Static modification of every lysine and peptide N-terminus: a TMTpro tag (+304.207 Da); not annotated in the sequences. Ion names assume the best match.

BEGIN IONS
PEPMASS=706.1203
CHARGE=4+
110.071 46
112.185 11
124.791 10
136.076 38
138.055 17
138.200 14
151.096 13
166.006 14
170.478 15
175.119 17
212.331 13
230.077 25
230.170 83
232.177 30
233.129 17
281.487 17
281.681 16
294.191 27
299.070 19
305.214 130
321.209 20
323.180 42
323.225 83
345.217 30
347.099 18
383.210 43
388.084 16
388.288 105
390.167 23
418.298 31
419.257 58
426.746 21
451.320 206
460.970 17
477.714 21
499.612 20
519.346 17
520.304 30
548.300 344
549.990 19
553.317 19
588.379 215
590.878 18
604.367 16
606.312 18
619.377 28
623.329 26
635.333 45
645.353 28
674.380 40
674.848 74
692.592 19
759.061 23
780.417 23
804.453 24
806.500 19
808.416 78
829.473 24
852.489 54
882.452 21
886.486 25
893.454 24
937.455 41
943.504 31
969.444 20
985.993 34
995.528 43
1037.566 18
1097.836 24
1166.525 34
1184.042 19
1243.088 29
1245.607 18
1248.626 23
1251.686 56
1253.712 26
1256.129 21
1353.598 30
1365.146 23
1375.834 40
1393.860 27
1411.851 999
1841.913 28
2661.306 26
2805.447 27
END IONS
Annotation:
- y1 +K, 451.320
- y2 +H, 588.379
- y3 2+ +T, 345.217
- y4 +Y, 852.489
- y4 2+, 426.746
- y6 +GQ, 1037.566
- b1 +N, 419.257
- b2 +E, 548.300
- b3 +P, 645.353
- b4 +Y, 808.416
- b5 +E, 937.455
- b7 +ND, 1166.525
- b11, 1841.913
- a2, 520.304
- a4, 780.417
- int EPY, 390.167
- int GEK, 619.377
- imm(H), 110.071
- imm(Y), 136.076
- tag ion, 305.214
Candidate peptides:
- NEPYENDGEKGQYTHK	99%
Modified residues: only the fixed ones | Calculated mass: 2820.4500 Da | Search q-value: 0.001 | Protein: Phosphatidylinositol transfer protein beta isoform (Pitpnb, P53811) | Observed mass: 2820.452 Da | Order not shown by the fragments: N6-D7, G8-K10

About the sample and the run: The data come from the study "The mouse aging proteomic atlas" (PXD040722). Sample source (organism): Mus musculus. Protein digestion was performed with trypsin. Data were collected on Orbitrap Fusion Lumos.